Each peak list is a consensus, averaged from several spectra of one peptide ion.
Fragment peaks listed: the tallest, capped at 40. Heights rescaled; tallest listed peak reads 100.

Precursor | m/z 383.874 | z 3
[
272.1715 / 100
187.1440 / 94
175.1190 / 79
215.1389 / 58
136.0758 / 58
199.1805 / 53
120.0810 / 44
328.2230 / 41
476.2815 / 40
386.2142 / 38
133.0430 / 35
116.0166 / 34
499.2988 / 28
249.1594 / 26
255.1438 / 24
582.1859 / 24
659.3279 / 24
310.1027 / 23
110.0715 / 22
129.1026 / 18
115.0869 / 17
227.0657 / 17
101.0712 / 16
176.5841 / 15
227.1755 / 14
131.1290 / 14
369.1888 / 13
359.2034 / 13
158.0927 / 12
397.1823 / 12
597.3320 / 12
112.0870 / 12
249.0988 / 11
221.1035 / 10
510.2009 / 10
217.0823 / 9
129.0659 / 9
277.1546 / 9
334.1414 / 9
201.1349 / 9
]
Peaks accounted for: 175.12 y1 | 272.17 y2 | 386.21 y3 | 499.30 y4 | 659.33 y5 | 215.14 b2 | 328.22 b3 | 158.09 y1-NH3 | 255.14 y2-NH3 | 369.19 y3-NH3 | 187.14 a2 | 199.18 internal-IL-CO | 227.18 internal-IL | 249.16 internal-LY-CO | 277.15 internal-LY | 112.09 imm. R-NH3 | 133.04 imm. C(cam) | 136.08 imm. Y
Proposed sequence: TILYC[Carbamidomethyl]LNPR [99%]
Calculated mass: 1148.6012 Da
Bonds covered: 7 of 8
From protein: Uronate isomerase (uxaC, P0A8G3)
Protein's organism: Escherichia coli
Stretches of unproven order: T1-I2

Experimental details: The biological material was derived from Escherichia coli. The data were collected using HCD fragmentation.